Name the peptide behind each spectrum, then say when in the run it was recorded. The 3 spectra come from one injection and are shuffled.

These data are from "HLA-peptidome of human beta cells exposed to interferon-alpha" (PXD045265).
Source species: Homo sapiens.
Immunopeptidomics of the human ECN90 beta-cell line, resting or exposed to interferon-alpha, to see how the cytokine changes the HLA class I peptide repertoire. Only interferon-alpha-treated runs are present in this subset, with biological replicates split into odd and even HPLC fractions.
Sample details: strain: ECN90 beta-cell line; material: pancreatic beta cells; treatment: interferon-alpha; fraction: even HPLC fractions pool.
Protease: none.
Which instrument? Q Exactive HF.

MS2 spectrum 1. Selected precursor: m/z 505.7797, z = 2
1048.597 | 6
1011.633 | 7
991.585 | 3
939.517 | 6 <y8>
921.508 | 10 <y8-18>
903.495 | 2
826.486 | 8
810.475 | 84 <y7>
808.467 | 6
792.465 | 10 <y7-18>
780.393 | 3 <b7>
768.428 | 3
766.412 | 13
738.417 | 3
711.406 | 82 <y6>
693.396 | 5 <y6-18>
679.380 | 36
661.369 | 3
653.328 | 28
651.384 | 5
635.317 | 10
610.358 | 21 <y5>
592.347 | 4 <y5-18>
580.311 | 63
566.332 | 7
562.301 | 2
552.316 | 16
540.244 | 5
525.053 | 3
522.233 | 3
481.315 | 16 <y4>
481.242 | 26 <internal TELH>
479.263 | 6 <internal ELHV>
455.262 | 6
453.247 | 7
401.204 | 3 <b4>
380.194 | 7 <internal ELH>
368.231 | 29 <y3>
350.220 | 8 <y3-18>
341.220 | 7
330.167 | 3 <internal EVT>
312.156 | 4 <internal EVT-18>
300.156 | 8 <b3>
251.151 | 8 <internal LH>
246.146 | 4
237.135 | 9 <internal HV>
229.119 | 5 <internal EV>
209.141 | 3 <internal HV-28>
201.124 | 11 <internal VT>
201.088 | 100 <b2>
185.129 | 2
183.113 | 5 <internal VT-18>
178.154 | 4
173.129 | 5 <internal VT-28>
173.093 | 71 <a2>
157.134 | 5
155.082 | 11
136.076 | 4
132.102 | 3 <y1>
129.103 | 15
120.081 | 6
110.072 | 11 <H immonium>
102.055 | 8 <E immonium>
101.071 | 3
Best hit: AEVTELHVI (99%)
Retention time: 58.1 min

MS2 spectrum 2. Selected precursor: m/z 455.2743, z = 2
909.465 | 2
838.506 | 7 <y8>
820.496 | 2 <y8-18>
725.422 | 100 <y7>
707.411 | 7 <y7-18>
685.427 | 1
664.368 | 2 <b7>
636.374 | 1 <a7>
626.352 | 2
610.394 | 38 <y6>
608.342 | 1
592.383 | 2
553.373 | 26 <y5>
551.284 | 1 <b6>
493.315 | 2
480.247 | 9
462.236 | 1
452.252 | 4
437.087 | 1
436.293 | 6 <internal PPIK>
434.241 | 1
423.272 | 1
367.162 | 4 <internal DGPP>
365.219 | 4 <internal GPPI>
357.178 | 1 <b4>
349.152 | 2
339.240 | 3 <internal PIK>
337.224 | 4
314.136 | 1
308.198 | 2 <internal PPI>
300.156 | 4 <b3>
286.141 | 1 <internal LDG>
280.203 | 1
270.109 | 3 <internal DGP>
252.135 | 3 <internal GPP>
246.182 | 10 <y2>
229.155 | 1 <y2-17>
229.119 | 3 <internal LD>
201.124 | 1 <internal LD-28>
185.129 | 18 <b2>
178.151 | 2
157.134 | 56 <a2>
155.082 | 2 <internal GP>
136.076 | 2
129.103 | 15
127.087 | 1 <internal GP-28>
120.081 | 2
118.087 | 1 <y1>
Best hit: ALDGPPIKV (99%)
Retention time: 54.2 min

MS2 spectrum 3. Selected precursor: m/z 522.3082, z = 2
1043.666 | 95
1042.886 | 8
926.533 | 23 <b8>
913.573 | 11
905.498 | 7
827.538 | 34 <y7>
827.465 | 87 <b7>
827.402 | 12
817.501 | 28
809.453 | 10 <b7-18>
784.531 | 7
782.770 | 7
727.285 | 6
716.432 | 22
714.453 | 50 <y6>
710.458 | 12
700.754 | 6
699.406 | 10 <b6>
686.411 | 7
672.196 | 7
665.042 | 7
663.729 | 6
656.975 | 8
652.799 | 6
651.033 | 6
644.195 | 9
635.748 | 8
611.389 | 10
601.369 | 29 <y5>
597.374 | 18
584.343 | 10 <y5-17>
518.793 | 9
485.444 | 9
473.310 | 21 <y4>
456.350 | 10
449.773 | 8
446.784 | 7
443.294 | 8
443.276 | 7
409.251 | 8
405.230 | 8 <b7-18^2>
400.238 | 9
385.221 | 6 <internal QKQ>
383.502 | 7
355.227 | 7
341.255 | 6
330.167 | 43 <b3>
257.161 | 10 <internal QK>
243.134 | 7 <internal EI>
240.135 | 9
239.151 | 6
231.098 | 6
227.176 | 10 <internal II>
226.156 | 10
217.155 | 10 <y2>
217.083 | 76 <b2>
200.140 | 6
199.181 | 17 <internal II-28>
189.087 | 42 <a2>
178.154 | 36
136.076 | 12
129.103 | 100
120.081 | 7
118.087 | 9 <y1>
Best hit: SEIIQKQVV (99%)
Retention time: 42.7 min